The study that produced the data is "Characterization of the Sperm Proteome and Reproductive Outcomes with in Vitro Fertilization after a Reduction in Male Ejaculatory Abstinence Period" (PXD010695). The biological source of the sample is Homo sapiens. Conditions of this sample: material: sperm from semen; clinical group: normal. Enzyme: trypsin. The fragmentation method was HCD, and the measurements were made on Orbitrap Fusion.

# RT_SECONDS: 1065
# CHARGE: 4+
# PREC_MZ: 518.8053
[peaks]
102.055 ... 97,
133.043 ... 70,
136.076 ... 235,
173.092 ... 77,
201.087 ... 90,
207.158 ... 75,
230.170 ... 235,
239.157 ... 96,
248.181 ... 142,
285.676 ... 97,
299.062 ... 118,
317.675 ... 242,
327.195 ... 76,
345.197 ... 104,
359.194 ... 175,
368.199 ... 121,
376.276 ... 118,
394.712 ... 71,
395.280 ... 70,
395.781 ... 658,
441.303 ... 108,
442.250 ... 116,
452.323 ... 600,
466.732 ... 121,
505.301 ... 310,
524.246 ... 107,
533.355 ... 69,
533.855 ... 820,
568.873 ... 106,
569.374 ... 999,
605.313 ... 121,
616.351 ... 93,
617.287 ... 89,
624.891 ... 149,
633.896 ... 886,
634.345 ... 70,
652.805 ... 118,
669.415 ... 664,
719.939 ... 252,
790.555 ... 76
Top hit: M(+15.99)K(+229.16)ETAEAYLGK(+229.16)K(+229.16)
Match confidence: firm, 99%
Runners-up: n/a
PTMs: oxidation on M1, a TMT 6/10/11-plex tag on K2, a TMT 6/10/11-plex tag on K11 and a TMT 6/10/11-plex tag on K12; Theoretical neutral mass: 2071.1956 Da; Precursor mass error: -1.7 ppm; Share of listed intensity explained: 80%; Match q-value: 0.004; From protein: Endoplasmic reticulum chaperone BiP (HSPA5, P11021); Position in protein: 153-164; Residues the ladder does not order: M1-K2, G10-K11
Ions assigned: 376.276 is y1; 790.555 is y3; 395.781 is y3 2+; 452.323 is y4 2+; 533.855 is y5 2+; 569.374 is y6 2+; 633.896 is y7 2+; 669.415 is y8 2+; 719.939 is y9 2+; 505.301 is b2; 634.345 is b3; 317.675 is b3 2+; 368.199 is b4 2+; 624.891 is y7-H2O 2+; 441.303 is b2-CH4SO; 359.194 is b4-H2O 2+; 394.712 is b5-H2O 2+; 173.092 is int. TA; 201.087 is int. AE; 102.055 is imm E; 136.076 is imm Y; 230.170 is tag ion